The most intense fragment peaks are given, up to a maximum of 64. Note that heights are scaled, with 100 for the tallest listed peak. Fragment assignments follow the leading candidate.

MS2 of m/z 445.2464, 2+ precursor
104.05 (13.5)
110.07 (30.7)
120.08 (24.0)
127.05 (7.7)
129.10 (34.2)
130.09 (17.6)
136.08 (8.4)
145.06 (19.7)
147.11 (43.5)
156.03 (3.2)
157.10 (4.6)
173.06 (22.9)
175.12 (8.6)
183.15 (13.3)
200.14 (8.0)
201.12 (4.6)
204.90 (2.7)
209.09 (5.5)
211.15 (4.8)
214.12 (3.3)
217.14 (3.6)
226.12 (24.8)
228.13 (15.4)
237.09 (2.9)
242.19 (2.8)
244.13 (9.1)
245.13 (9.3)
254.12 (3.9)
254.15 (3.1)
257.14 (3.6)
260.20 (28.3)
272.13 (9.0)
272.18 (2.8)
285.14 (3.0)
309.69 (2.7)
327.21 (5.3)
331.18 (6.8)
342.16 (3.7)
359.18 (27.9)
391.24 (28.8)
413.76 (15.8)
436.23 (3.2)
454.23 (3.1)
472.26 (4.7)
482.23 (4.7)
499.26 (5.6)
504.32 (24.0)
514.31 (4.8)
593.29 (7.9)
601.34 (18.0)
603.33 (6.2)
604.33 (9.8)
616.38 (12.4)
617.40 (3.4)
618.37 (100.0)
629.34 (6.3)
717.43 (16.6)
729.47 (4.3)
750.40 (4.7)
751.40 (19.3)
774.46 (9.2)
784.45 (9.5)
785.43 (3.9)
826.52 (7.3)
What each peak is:
147.11: y1 +K
260.20: y2 +I
391.24: y3 +M
504.32: y4 +L
618.37: y5 +N
309.69: y5++
717.43: y6 +V
774.46: y7 +G
173.06: b2 +DG
272.13: b3 +V
499.26: b5 +NL
129.10: y1-H2O
130.09: y1-NH3
601.34: y5-NH3
254.12: b3-H2O
482.23: b5-NH3
145.06: a2
244.13: a3
157.10: internal GV
200.14: internal NL-CO
214.12: internal VN
217.14: internal LM-CO
228.13: internal NL
245.13: internal LM
327.21: internal VNL
359.18: internal NLM
472.26: internal NLMI
104.05: imm M
Rank 1: DGVNLMIK 0.99
Monoisotopic mass: 888.4739 Da
Bonds covered: 7 of 7
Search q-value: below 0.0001

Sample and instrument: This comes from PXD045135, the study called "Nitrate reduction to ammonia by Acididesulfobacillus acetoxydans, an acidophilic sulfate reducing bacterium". The sample is from Acididesulfobacillus acetoxydans. Recorded for this sample: strain: DSM 29876; material: cells; medium: anoxic basal medium with glycerol and yeast extract; time: mid-exponential phase; treatment: nitrate as electron acceptor (20 mM nitrate). Enzymatic digestion was performed using trypsin. Acquisition: HCD on Orbitrap Exploris 480.